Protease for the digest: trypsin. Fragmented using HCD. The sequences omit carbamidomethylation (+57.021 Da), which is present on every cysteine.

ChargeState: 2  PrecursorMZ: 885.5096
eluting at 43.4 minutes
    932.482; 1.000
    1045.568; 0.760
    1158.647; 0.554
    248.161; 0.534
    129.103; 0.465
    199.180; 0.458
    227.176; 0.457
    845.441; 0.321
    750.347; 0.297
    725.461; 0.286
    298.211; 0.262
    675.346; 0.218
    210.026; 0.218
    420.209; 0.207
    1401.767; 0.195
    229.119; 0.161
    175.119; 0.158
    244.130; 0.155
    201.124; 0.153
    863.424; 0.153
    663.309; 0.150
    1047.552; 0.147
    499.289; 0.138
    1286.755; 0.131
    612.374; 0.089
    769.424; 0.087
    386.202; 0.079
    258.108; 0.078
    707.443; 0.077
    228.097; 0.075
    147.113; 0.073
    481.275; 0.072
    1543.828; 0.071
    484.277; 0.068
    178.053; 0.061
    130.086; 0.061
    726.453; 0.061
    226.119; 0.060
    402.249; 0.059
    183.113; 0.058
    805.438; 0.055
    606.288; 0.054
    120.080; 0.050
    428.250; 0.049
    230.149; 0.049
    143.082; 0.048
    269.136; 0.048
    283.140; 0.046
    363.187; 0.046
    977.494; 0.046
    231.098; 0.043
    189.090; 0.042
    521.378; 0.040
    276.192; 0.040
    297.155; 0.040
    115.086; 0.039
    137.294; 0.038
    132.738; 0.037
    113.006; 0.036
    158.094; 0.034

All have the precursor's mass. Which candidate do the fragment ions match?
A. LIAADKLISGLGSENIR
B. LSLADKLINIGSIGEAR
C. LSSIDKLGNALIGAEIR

Best fit: A

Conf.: firm
Assignments:
m/z 115.086: int(AA-CO)
m/z 143.082: int(AA)
m/z 158.094: y1-NH3
m/z 175.119: y1
m/z 183.113: int(IS-H2O)
m/z 199.180: a2
m/z 201.124: int(IS)
m/z 227.176: b2
m/z 244.130: int(DK)
m/z 258.108: int(AAD)
m/z 298.211: b3
m/z 386.202: int(AADK)
m/z 402.249: y3
m/z 428.250: int(ADKL)
m/z 484.277: b5
m/z 612.374: b6
m/z 675.346: y6
m/z 707.443: b7-H2O
m/z 725.461: b7
m/z 845.441: y8
m/z 932.482: y9
m/z 1045.568: y10
m/z 1158.647: y11
m/z 1286.755: y12
m/z 1401.767: y13
m/z 1543.828: y15